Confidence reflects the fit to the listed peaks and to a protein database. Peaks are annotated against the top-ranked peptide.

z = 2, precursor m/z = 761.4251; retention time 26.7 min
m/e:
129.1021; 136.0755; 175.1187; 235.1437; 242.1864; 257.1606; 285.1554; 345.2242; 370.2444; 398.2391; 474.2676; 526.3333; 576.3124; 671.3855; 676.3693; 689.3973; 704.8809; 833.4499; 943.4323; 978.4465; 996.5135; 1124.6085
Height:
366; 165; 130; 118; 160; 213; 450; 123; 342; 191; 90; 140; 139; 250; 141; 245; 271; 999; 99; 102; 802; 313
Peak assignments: 175.12 y1 +R, 345.22 y3 +GL, 474.27 y4 +E, 833.45 y7 +PYV, 996.51 y8 +Y, 1124.61 y9 +K, 676.37 y12++ +GGL, 704.88 y13++ +G, 285.16 b4, 398.24 b5 +L, 526.33 b6 +K, 689.40 b7 +Y, 671.39 b7-H2O, 257.16 a4, 370.24 a5, 242.19 internal-LK, 136.08 immonium Y
Best hit: IGGGLKYPYVEGLR
How sure: 0.99
Mods: none
Formula: C71H112N18O19
Error: +0.4 ppm
Intensity explained: 86%
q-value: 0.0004
Protein's organism: Escherichia coli
Specificity: one end was not made by the enzyme

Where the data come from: The sample was taken from Escherichia coli. Proteins were subjected to digestion with trypsin. The experiment used Orbitrap Astral as its mass spectrometer.